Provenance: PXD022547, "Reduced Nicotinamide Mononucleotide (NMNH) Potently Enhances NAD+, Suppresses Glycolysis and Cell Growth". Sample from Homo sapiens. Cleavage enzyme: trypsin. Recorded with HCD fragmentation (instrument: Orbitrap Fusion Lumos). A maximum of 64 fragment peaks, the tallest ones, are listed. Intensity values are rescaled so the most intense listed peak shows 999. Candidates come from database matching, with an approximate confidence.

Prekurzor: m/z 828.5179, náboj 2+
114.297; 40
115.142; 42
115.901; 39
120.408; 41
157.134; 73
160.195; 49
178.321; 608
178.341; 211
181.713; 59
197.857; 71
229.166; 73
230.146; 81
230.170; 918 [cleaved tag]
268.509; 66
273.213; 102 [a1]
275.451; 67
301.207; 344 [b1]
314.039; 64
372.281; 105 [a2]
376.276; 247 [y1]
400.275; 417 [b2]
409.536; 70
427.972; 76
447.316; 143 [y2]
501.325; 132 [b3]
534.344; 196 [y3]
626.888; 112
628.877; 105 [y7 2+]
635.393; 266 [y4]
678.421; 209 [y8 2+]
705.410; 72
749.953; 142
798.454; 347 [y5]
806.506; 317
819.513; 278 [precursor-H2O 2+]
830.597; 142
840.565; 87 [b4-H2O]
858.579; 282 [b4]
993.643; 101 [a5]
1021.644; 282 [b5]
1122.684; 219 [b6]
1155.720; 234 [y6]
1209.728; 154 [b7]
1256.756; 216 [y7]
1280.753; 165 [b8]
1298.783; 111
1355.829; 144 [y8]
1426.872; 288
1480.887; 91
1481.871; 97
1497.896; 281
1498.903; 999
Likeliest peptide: [+229.1629]-AVTK[+229.1629]YTSAK[+229.1629]
Conf.: near certain
Formula: C67[13C]12H133N14[15N]3O20; Backbone bonds with an ion: 8 of 8; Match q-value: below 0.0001; Measured neutral mass: 1655.021 Da; Order taken from the database: none